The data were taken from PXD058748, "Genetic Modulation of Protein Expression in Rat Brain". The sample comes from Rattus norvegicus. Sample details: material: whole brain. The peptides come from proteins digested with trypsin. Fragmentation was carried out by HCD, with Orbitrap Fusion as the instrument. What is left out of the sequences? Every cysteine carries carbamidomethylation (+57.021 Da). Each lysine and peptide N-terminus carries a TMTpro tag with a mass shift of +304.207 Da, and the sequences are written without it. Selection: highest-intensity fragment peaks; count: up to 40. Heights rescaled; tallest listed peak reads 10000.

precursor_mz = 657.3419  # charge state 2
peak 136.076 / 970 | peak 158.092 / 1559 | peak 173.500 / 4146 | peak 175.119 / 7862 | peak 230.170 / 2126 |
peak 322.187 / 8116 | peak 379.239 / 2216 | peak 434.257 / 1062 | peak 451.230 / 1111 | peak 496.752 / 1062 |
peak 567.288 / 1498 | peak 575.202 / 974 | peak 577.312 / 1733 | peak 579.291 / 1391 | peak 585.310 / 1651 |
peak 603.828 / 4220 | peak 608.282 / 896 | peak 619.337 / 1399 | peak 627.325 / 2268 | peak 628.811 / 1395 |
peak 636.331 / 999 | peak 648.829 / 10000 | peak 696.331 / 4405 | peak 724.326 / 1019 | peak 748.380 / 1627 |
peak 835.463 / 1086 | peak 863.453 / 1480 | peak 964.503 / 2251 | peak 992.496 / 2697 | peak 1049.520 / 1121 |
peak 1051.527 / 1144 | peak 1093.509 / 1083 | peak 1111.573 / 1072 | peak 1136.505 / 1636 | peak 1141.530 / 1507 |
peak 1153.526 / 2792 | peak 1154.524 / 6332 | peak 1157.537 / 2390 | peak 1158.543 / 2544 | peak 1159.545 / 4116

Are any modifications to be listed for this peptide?
No, none.

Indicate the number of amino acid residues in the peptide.
Residue count: 8.

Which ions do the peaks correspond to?
mz,ion
158.092,y_1-NH3
175.119,y_1
322.187,y_2
451.230,y_3
496.752,b_6(2+)
648.829,prec-NH3(2+)
724.326,y_6
835.463,a_5
863.453,b_5
964.503,a_6
992.496,b_6

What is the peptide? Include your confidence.
RESGEEFR - 95%
Another precursor seems to contribute: AQDEYTQR/2 at m/z 657.83, with y_4 567.288, b_3 619.337, y_5 696.331, b_4 748.380